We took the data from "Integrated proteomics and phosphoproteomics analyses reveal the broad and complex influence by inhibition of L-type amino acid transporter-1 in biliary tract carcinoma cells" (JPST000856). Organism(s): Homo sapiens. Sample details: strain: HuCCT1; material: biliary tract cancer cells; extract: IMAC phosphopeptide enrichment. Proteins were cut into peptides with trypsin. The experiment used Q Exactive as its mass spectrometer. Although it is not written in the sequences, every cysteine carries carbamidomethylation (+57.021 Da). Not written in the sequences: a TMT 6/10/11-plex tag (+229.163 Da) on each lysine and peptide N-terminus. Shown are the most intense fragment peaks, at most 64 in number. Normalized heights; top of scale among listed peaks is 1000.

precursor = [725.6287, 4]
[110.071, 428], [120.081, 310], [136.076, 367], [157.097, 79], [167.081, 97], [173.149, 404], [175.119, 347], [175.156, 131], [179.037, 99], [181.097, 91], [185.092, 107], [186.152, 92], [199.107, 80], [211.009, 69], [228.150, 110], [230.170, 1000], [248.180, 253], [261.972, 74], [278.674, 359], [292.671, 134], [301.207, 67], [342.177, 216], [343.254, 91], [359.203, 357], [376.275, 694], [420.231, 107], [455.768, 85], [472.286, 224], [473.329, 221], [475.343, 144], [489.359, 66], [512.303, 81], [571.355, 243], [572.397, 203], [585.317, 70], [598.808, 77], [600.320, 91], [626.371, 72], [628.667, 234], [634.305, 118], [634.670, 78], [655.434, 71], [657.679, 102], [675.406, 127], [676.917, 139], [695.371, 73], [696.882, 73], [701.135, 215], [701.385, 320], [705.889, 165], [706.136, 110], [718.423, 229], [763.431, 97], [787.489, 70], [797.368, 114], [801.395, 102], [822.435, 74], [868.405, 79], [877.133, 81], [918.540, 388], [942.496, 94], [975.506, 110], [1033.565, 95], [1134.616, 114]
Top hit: S[+79.9663]REPTGVEENKTDSLFVLPSR
Estimated confidence: 95%
Also possible: SREPT[+79.9663]GVEENKTDSLFVLPSR - 5%
The fragments leave the site open.
PTMs: phosphorylation on S1
Molecular formula: C117[13C]8H206N31[15N]2O43P
Error: -1.3 ppm
Source protein: E3 ubiquitin-protein ligase RBBP6 (RBBP6, Q7Z6E9)
Species: Homo sapiens
Order not shown by the fragments: S1-K11, S14-L15, P19-S20
Explained peaks for the first candidate: cleaved tag at 230.170, y(8) at 918.540, y(3) at 359.203, y(1) at 175.119, p-H3PO4 4+ M+1 at 701.385, immonium F at 120.081, y(5) at 571.355, y(6) at 718.423, y(4) at 472.286, y(3)-NH3 at 342.177, p-H3PO4 4+ at 701.135, b(3)-H3PO4 2+ at 292.671, y(10) at 1134.616, b(2)-H3PO4 2+ at 228.150, b(6)-H3PO4 2+ at 420.231, y(9) at 1033.565, b(13)-H3PO4 2+ at 942.496, b(9)-H3PO4 2+ at 598.808